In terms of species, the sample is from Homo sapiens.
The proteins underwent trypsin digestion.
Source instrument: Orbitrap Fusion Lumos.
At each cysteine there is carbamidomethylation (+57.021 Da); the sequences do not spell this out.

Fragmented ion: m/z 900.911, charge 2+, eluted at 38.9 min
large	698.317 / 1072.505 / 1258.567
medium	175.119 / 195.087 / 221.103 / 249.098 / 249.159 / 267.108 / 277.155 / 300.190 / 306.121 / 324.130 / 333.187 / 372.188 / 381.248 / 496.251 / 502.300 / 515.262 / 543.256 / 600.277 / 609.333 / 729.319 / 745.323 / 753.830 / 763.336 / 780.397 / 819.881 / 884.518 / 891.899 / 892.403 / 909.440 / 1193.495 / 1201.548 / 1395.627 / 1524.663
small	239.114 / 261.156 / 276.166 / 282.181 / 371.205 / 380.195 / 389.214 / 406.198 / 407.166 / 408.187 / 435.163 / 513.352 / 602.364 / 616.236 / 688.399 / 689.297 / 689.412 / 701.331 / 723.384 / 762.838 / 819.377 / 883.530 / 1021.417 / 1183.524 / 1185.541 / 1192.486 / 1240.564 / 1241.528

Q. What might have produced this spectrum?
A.
1) YLEHGEYEGNLYGTR (prob. 0.99)

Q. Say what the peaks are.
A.
| m/z | ion |
|---|---|
| 1258.57 | y11 |
| 698.32 | y12++ |
| 1072.51 | y9 |
| 249.16 | a2 |
| 1201.55 | y10 |
| 780.40 | y7 |
| 909.44 | y8 |
| 1395.63 | y12 |
| 267.11 | internal-EH |
| 892.40 | p-NH3++ |
| 1524.66 | y13 |
| 729.32 | b6 |
| 543.26 | b4 |
| 515.26 | a4 |
| 324.13 | internal-EHG |
| 249.10 | internal-EH-H2O |
| 277.16 | b2 |
| 333.19 | y3 |
| 175.12 | y1 |
| 496.25 | y4 |
| 195.09 | internal-HG |
| 600.28 | b5 |
| 763.34 | b13++ |
| 819.88 | y14++ isotope |
| 753.83 | y13-H2O++ |
| 306.12 | internal-EHG-H2O |
| 1193.50 | b10 isotope |
| 609.33 | y5 |
| 891.90 | p-H2O++ |
| 762.84 | y13++ |
| 819.38 | y14++ |
| 723.38 | y6 |
| 1192.49 | b10 |
| 380.20 | internal-LEH |
| 1021.42 | b8 |
| 239.11 | internal-EH-CO |
| 1240.56 | y11-H2O |
| 276.17 | y2 |
| 406.20 | b3 |

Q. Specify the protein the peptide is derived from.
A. MAGUK p55 subfamily member 2 (MPP2, Q14168), residues 440 to 454.